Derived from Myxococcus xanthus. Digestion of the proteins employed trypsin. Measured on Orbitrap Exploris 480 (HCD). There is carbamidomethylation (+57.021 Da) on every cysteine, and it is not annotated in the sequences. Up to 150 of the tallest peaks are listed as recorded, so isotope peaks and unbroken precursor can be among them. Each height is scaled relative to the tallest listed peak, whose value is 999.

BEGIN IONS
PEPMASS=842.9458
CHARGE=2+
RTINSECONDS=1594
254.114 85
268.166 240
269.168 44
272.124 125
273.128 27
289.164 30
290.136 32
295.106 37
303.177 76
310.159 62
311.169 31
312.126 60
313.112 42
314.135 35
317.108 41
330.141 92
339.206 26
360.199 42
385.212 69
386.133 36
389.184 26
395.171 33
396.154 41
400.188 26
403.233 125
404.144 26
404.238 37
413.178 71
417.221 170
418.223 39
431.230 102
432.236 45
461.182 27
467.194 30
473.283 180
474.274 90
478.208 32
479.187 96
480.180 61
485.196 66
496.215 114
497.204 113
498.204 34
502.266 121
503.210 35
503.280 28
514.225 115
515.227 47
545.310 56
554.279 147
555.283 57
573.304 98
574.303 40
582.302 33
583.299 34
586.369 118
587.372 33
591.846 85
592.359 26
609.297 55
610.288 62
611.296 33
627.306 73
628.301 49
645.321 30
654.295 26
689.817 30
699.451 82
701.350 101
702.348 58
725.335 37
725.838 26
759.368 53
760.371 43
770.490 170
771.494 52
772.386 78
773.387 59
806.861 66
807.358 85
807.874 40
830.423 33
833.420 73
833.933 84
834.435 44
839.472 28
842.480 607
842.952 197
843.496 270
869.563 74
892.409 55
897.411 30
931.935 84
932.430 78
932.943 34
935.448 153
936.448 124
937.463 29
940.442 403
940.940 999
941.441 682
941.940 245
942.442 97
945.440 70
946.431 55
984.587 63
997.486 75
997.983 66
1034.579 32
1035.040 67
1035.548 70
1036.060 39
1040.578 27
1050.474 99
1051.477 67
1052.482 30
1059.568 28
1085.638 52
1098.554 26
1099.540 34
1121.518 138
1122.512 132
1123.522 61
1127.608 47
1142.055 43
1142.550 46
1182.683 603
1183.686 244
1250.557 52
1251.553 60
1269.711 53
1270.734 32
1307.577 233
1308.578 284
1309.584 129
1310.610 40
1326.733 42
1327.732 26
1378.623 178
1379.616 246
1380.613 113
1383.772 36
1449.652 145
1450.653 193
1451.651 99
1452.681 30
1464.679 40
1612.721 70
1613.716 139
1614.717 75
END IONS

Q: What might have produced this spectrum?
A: VSDGGSPTDVAIIGLAGR, 99%

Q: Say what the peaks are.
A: 303.177 y3, 473.283 y5, 586.369 y6, 699.451 y7, 770.490 y8, 869.563 y9, 984.587 y10, 1085.638 y11, 1182.683 y12, 591.846 y12^2+, 1269.711 y13, 1326.733 y14, 1383.772 y15, 503.210 b6, 1099.540 b12, 485.196 b6-H2O, 897.411 b10-H2O, 833.933 prec-H2O^2+, 842.952 prec^2+, 587.372 y6 M+1, 771.494 y8 M+1, 834.435 prec-H2O^2+ M+1, 1183.686 y12 M+1, 1327.732 y14 M+1
Probable co-eluting peptide: NQSTTIPGLYAAGEADYAFHGANR (3+, m/z 842.07): 289.164 y2, 330.141 b3, 360.199 y3, 417.221 y4, 554.279 y5, 645.321 b6, 701.350 y6, 772.386 y7, 935.448 y8, 1050.474 y9, 1121.518 y10, 1250.557 y11, 1307.577 y12, 1378.623 y13, 1449.652 y14, 1612.721 y15